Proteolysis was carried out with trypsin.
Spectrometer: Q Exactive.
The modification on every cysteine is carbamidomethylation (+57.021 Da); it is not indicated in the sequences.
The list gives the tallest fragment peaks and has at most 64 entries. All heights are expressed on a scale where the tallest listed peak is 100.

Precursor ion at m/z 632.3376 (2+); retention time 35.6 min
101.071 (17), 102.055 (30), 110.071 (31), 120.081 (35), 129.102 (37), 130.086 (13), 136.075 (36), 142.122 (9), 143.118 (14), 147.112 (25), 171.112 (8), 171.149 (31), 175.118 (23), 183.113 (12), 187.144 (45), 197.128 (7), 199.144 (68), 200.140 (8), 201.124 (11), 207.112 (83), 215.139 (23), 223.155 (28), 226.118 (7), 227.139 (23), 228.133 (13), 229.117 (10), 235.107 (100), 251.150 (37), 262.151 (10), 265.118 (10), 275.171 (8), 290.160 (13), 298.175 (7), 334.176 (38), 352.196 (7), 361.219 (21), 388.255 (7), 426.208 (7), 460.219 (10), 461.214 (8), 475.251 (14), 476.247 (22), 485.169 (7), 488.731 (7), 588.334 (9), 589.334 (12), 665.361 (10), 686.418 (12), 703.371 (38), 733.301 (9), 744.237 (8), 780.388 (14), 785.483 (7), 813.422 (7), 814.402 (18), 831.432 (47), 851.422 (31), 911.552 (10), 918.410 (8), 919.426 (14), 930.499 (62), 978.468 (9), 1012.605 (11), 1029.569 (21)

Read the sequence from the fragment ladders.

The precursor m/z of 632.3376 at charge 2+ translates to a neutral mass of 1262.661 Da.

The y series is read from the C-terminus and starts from water plus a proton (19.018):
y1 175.118: +156.100 = R
y2 262.151: +87.033 = S
y3 361.219: +99.068 = V
y4 476.247: +115.028 = D
y5 589.334: +113.087 = L/I
y6 703.371: +114.037 = N
y7 831.432: +128.061 = Q
y8 930.499: +99.067 = V
y9 1029.569: +99.070 = V
The gap from the last y ion to the whole peptide (MH+) is 234.10, which corresponds to a gap that could be A + Y, or F + S, or H + P

Beginning at a proton (1.007), read the b ions from the N-terminus:
b2 235.107: +234.100 = a gap that could be A + Y, or F + S, or H + P
b3 334.176: +99.069 = V

The steps fix (234.100 Da)VVQNLDVSR, where a mass stands for residues that they leave open. Mass does not tell L from I, so L stands for either.

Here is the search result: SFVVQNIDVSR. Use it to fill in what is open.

The gap of 234.100 is SF, calculated 234.100.
Peptide mass: 1262.662 Da (calculated).

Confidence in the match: confident, 99%
Peak annotations:
101.071: Imm-Q
120.081: Imm-F
171.149: int VV-CO
175.118: y1
199.144: int VV
200.140: int VQ-CO
201.124: int ID-CO
207.112: a2
228.133: int VQ
229.117: int ID
235.107: b2
262.151: y2
334.176: b3
361.219: y3
476.247: y4
589.334: y5
703.371: y6
813.422: y7-H2O
814.402: y7-NH3
831.432: y7
930.499: y8
1029.569: y9